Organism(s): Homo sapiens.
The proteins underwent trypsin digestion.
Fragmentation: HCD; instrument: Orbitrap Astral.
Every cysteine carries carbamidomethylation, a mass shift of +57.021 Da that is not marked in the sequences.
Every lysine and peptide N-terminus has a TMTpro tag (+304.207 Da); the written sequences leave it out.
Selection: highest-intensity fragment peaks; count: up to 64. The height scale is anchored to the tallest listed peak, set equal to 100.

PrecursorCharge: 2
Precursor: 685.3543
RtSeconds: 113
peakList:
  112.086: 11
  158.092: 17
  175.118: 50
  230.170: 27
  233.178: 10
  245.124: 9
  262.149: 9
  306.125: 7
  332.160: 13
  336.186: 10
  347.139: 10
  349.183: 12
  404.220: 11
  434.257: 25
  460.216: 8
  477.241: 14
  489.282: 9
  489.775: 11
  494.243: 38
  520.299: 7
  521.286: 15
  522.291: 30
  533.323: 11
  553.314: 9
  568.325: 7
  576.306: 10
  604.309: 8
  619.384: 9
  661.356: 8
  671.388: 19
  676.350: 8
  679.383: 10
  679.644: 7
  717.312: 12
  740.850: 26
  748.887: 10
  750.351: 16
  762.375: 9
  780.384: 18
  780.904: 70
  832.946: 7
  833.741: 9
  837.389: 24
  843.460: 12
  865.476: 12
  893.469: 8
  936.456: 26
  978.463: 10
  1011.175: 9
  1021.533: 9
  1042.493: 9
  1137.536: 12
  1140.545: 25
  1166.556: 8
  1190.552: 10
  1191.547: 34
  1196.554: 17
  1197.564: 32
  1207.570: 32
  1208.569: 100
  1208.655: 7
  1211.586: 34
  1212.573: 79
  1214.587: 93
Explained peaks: 112.086 -> immonium R-NH3, 158.092 -> y1-NH3, 175.118 -> y1, 245.124 -> y2-NH3, 262.149 -> y2, 332.160 -> y3-NH3, 347.139 -> internal VSC, 349.183 -> y3, 434.257 -> b1, 460.216 -> y4-NH3, 477.241 -> y4, 533.323 -> b2, 676.350 -> p-H2O^2, 750.351 -> y6, 762.375 -> b4-H2O, 780.384 -> b4, 837.389 -> y7, 865.476 -> a5, 893.469 -> b5, 936.456 -> y8, 1021.533 -> b6
Top hit: EVSCLQSSR
Confidence: 99%
Alternative assignments: none
Mods: only the fixed ones; Elemental formula: C49[13C]7H97N15[15N]2O20S; Precursor error: -3.8 ppm; Backbone bonds with an ion: 8 of 8; Observed mass: 1368.694 Da; Order not fixed by the main ion series: none